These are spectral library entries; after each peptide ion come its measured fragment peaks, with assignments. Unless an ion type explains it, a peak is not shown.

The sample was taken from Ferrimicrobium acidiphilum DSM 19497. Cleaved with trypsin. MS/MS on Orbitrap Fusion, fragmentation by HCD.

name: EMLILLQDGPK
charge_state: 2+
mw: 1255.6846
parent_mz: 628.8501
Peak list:
199.180  6 int. LI-CO
227.175  4 int. LI
233.095  18 a2
243.078  3 b2-H2O
261.090  24 b2
301.187  10 y3
356.164  13 b3-H2O
374.174  22 b3
416.215  6 y4
442.267  3 y8++
459.262  2 a4
469.248  12 b4-H2O
487.259  8 b4
544.273  18 y5
582.334  3 b5-H2O
600.339  3 b5
657.357  54 y6
770.441  100 y7
883.525  49 y8
996.608  30 y9
P(correct): 99%

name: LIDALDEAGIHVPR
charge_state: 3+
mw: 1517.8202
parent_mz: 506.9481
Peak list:
159.076  5 int. DA-CO
175.119  3 y1
187.071  10 int. DA
199.180  81 a2
227.175  18 b2
229.118  6 int. ID
245.077  3 int. DE
254.654  2 y4++
272.172  36 y2
300.156  11 int. IDA
316.114  3 int. DEA
342.202  9 b3
358.161  2 int. LDE
371.240  13 y3
375.225  6 y7++
413.239  3 b4
415.182  6 int. DALD
429.198  2 int. ALDE
430.741  4 y8-H2O++
439.746  8 y8++
497.260  18 y9++
553.802  27 y10++
589.320  21 y11++
621.383  6 y5
637.829  8 y12-H2O++
646.834  100 y12++
678.405  32 y6
703.376  15 y13++
749.442  26 y7
878.484  19 y8
993.509  41 y9
1106.594  6 y10
P(correct): 99%

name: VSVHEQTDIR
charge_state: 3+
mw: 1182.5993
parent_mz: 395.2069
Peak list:
110.071  22 immonium H
159.113  17 a2
267.110  12 int. HE
288.204  100 y2
324.166  15 int. SVH
449.725  60 y7++
453.209  13 int. SVHE
542.774  24 y9++
632.337  17 y5
761.380  54 y6
898.440  16 y7
P(correct): 99%